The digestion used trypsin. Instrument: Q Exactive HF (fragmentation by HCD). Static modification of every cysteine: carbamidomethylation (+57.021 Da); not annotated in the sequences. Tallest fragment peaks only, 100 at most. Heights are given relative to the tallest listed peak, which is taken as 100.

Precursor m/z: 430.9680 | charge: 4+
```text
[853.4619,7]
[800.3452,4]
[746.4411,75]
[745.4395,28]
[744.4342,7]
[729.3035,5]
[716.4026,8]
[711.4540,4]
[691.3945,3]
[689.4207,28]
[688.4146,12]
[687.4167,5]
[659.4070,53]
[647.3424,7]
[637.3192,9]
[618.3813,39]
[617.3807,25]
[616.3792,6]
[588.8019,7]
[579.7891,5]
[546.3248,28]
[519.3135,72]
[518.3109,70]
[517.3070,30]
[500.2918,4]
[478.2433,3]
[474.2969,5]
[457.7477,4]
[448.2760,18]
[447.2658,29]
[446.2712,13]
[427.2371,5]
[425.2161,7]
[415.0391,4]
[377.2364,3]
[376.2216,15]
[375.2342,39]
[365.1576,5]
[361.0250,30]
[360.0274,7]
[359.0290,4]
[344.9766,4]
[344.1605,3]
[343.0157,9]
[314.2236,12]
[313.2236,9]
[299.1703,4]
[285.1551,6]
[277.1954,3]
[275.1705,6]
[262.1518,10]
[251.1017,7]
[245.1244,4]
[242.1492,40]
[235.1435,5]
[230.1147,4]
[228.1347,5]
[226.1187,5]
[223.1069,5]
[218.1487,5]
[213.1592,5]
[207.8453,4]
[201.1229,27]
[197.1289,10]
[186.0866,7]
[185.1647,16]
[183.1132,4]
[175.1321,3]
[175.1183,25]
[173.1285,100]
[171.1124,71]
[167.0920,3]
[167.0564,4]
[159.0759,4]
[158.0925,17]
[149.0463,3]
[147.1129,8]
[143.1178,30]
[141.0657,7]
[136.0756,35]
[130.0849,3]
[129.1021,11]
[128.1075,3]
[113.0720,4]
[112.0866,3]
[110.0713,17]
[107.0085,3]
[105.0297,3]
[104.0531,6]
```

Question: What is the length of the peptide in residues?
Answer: It contains 16 residues.

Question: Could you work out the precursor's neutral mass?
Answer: 1719.843 Da. Working: subtract the proton mass 1.00728 from the m/z, then multiply by 4.

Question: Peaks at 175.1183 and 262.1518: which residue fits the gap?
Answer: It works out to 87.0335, which fits serine (S) (residue mass 87.0320).

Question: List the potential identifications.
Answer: NAVYPEGHHGNAVLSR
Est. probability: 99%

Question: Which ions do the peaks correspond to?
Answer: 110.0713 [immonium H], 112.0866 [immonium R-NH3], 136.0756 [immonium Y], 158.0925 [a2+], 175.1183 [y1+], 186.0866 [b2+], 245.1244 [y2-NH3+], 262.1518 [y2+], 285.1551 [b3+], 375.2342 [y3+], 425.2161 [y12+++], 427.2371 [y8++], 474.2969 [y4+], 579.7891 [y11-H2O++], 637.3192 [y12++], 716.4026 [y7+], 853.4619 [y8+]

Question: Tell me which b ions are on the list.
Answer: b2 and b3.

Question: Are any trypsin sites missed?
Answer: Zero.

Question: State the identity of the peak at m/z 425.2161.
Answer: Peak at m/z 425.2161, assigned y12+++: the last 12 residues (PEGHHGNAVLSR), charge 3+.